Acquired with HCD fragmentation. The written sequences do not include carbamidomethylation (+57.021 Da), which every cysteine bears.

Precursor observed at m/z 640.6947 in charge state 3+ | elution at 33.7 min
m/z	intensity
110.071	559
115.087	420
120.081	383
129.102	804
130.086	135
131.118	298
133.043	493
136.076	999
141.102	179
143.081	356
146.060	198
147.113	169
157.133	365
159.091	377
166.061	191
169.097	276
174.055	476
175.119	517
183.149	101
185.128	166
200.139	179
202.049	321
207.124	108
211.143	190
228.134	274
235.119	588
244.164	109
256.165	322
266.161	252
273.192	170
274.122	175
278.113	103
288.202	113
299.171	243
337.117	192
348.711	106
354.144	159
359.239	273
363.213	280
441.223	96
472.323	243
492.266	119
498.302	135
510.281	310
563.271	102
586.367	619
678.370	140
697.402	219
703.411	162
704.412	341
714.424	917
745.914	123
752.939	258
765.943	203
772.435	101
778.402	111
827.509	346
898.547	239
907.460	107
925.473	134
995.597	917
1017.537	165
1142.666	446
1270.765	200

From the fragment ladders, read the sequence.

With a charge of 3+, the precursor at m/z 640.6947 amounts to 1919.062 Da as a neutral molecule.

y ladder (C-terminus first), start = water + proton (19.018):
y1 175.119: +156.101 = R
y2 288.202: +113.083 = L/I
y3 359.239: +71.037 = A
y4 472.323: +113.084 = L/I
y5 586.367: +114.044 = N
y6 714.424: +128.057 = Q
y7 827.509: +113.085 = L/I
y8 898.547: +71.038 = A
y9 995.597: +97.050 = P
y10 1142.666: +147.069 = F
y11 1270.765: +128.099 = K
Delta (MH+ - last y): 649.30 = an unassigned stretch

b ladder from the N-terminus, baseline proton = 1.007:
b2 143.081: +142.074 = perhaps A + A
b3 256.165: +113.084 = L/I
b? 778.402: +522.237 = an unassigned stretch
b? 925.473: +147.071 = F

Between the cleavages of b 256.165 and y 1270.765, by the precursor mass: 394.15 = an unassigned stretch

Together the steps give (142.074 Da)L(394.15 Da)KFPALQNLALR, with each open stretch written as its mass. L = Leu or Ile.

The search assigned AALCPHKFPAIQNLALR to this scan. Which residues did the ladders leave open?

The gap of 142.074 is AA, calculated 142.074.
The gap of 394.15 is C[+57.0215]PH, calculated 394.142.
Total: 1919.056 Da calculated, 1919.062 Da from the precursor.

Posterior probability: 99%
Peaks accounted for: 175.119 y(1)+; 288.202 y(2)+; 359.239 y(3)+; 472.323 y(4)+; 586.367 y(5)+; 714.424 y(6)+; 827.509 y(7)+; 898.547 y(8)+; 995.597 y(9)+; 498.302 y(9)++; 1142.666 y(10)+; 1270.765 y(11)+; 704.412 y(12)++; 752.939 y(13)++; 143.081 b(2)+; 256.165 b(3)+; 778.402 b(7)+; 925.473 b(8)+; 697.402 y(6)-NH3+; 907.460 b(8)-H2O+; 115.087 a(2)+; 141.102 int PA-CO; 157.133 int AL-CO; 169.097 int PA; 185.128 int AL; 200.139 int NL-CO; 207.124 int PH-CO; 228.134 int NL; 235.119 int PH; 266.161 int HK; 274.122 int LC; 299.171 int NLA; 363.213 int PHK; 510.281 int PHKF; 678.370 int PHKFPA; 110.071 imm(H); 120.081 imm(F); 133.043 imm(C(cam))